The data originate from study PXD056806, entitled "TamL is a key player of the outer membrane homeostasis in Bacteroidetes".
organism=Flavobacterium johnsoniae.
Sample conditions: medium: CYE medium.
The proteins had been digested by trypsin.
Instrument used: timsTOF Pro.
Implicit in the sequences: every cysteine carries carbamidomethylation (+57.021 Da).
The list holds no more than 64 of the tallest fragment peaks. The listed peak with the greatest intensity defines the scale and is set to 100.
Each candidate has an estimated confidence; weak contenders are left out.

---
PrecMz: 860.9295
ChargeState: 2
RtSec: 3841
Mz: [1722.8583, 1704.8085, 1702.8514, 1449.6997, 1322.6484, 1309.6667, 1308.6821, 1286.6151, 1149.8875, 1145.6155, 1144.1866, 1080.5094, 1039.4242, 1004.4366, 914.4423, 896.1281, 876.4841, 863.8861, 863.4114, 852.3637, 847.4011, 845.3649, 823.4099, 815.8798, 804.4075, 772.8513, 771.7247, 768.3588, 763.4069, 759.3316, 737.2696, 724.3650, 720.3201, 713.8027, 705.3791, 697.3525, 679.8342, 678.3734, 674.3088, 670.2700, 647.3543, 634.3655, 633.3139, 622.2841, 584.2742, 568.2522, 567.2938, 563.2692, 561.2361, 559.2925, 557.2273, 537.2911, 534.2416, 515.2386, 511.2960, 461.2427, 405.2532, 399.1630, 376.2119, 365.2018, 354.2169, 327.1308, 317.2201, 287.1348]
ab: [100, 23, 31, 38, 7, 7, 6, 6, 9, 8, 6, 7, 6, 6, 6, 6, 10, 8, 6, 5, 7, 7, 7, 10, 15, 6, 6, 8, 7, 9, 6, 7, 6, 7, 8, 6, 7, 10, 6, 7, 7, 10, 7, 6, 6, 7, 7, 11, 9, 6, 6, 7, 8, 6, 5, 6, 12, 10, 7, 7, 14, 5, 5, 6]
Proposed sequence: TGIQDDTNIEVMSGLK
Probability correct: 90%
Mods: none; Intensity explained: 14%; Bonds covered: 6 of 15; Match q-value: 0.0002; Residues the ladder does not order: T1-I3, Q4-D5, D6-N8, V11-S13, G14-K16
Peak annotations: 1449.70 y13, 634.37 y6, 876.48 y8, 845.36 b8, 763.41 y7, 537.29 y10-18^2, 515.24 b5, 317.22 y3